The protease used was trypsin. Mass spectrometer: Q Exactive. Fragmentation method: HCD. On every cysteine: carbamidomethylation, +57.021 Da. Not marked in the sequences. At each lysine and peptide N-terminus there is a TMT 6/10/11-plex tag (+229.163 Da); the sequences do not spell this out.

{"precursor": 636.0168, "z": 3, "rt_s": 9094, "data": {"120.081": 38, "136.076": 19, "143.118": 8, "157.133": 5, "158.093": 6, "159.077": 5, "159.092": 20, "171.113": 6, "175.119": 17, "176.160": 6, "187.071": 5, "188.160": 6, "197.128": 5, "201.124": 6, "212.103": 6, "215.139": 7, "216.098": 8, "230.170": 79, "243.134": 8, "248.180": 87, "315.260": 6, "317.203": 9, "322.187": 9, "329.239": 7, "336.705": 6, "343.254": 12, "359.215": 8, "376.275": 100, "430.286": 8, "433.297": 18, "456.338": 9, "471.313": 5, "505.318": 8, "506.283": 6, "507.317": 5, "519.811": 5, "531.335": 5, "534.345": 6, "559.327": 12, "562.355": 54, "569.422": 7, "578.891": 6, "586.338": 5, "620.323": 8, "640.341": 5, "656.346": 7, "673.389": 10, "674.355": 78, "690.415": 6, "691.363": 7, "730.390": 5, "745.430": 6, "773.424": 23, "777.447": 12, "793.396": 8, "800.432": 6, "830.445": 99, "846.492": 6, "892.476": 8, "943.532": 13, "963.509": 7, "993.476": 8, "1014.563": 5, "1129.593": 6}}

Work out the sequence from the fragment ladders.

Precursor m/z = 636.0168, charge = 3+, neutral mass = 1905.029 Da.

y ladder as read from the C-terminus, with water plus a proton (19.018) as the base:
y1 376.275: +357.257 = K(+229.16)
y2 562.355: +186.080 = W
y3 690.415: +128.060 = Q
y4 777.447: +87.032 = S
y5 892.476: +115.029 = D
y6 963.509: +71.033 = A
MH+ minus the last y ion: 942.53 = an open gap

b series read N-terminus first; origin at a proton (1.007):
b1 317.203: +316.196 = S with the terminal +229.16
b2 430.286: +113.083 = L/I
b3 559.327: +129.041 = E
b4 674.355: +115.028 = D
b5 773.424: +99.069 = V
b6 830.445: +57.021 = G
b7 943.532: +113.087 = L/I
b8 1014.563: +71.031 = A
b9 1129.593: +115.030 = D

The peptide comes out as SLEDVGLADSQWK, calculated mass 1905.025 Da. These steps cannot tell L from I.

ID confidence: confident, 99%
Interpreted peaks: y1 = 376.275; y2 = 562.355; y3 = 690.415; y4 = 777.447; y5 = 892.476; y6 = 963.509; b1 = 317.203; b2 = 430.286; b3 = 559.327; b4 = 674.355; b5 = 773.424; b6 = 830.445; b7 = 943.532; b8 = 1014.563; b9 = 1129.593; y3-NH3 = 673.389; b4-H2O = 656.346; a3 = 531.335; a5 = 745.430; internal GL-CO = 143.118; internal AD-CO = 159.077; internal GL = 171.113; internal AD = 187.071; internal LE-CO = 215.139; internal SQ = 216.098; internal LE = 243.134; immonium W = 159.092; tag ion = 230.170